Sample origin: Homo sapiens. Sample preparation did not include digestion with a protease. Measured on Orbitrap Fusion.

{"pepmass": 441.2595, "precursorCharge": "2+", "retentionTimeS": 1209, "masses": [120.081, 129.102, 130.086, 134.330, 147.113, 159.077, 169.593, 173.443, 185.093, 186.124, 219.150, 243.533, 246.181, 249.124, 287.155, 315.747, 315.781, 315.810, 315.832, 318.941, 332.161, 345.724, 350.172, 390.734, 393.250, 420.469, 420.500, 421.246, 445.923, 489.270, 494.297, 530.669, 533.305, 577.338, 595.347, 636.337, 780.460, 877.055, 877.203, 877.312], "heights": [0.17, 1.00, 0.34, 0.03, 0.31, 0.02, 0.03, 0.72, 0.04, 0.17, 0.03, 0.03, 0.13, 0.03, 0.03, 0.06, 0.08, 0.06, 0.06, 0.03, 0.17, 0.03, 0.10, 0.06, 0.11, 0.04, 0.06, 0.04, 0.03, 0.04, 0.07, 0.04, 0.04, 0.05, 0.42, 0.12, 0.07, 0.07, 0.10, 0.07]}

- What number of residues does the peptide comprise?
  It has 8 residues.

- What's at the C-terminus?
  Lysine (K).

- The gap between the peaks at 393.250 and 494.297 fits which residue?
  The residue mass of threonine (T) is 101.048, which matches the gap of 101.047.

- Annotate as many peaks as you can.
  immonium F 120.081, y1-H2O 129.102, y1-NH3 130.086, y1 147.113, b2 159.077, y2 246.181, internal TTF-H2O 332.161, internal TTF 350.172, y7²⁺ 390.734, y3 393.250, b5 489.270, y4 494.297, y5-H2O 577.338, y5 595.347, b6 636.337, y7 780.460

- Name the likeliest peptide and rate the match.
  - TGKTTFVK - secure

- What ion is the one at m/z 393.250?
  m/z 393.250 is due to y3, that is, the last 3 residues (FVK), charge 1+.

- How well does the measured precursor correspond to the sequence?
  The theoretical m/z is 441.2582, which gives an error of +3.0 ppm.